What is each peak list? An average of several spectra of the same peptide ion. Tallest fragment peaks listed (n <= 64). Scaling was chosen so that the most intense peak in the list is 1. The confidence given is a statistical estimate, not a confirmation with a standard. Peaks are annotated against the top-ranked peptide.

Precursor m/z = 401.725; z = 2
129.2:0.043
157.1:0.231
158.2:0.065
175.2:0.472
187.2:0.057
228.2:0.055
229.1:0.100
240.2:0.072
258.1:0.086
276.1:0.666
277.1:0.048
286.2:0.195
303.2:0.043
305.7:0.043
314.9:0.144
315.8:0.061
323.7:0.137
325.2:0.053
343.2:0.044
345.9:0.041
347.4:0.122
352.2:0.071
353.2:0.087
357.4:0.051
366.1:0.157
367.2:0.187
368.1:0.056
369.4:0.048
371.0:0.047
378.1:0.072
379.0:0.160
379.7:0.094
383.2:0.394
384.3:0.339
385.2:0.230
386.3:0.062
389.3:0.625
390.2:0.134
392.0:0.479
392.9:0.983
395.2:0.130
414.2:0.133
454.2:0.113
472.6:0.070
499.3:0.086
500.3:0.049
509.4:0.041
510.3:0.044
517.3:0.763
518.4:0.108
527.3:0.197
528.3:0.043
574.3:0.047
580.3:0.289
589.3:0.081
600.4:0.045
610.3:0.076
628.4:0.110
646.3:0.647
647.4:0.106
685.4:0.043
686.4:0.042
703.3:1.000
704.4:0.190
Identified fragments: a2 129.2, b2 157.1, y1 175.2, a3 258.1, y2 276.1, b3 286.2, y5++ 323.7, y3 389.3, y3 M+1 390.2, parent-H2O++ 392.9, b4 414.2, y4-H2O or a5 499.3, b5-H2O 509.4, b5-NH3 510.3, y4 517.3, y4 M+1 518.4, b5 527.3, b5 M+1 528.3, b6-H2O 610.3, b6 628.4, y5 646.3, y5 M+1 647.4, y6-H2O 685.4, y6 703.3, y6 M+1 704.4
Top candidate: VGEQITR (confident)
Matched intensity: 62%; Backbone bonds with an ion: 6 of 6; From protein: Probable acyl-CoA desaturase (SPCC1281.06c, O94523); Residues: 462-468; Species: Schizosaccharomyces pombe; Order taken from the database: none

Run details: The sample was obtained from Schizosaccharomyces pombe. Fragmentation by CID. Fragment m/z values are accurate only to about 0.5.